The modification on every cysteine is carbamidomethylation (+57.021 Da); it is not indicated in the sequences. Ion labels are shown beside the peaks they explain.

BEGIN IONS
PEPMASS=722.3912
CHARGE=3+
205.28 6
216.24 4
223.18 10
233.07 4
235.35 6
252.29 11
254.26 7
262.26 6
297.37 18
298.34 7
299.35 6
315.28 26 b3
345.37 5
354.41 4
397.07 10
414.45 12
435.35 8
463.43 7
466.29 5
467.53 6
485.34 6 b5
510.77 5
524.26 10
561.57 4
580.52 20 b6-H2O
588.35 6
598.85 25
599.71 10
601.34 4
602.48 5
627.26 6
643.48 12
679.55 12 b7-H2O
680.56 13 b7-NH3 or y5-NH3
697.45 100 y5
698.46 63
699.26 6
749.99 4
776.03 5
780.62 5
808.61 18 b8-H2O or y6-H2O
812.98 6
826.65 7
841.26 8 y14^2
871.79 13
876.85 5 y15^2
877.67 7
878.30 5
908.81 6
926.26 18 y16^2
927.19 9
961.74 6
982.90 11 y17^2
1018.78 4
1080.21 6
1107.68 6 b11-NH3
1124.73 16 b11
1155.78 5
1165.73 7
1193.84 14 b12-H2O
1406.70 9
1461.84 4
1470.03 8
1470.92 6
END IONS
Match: NSIVALVENLASKEPYYVR, high
Modifications: none; Elemental formula: C98H157N25O30; Theoretical neutral mass: 2164.1528 Da; Error: -0.5 ppm; Source protein: Unconventional myosin-Ig (MYO1G, Q5ZMC2); Position in protein: 571-589; Residues whose order the peaks leave open: N1-S2, L6-A11, S12-E14, P15-R19

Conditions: The sample material stems from Gallus gallus. The enzyme used for digestion was trypsin. Spectra from LTQ Orbitrap Velos. Expect fragment mass errors of up to 0.5 m/z.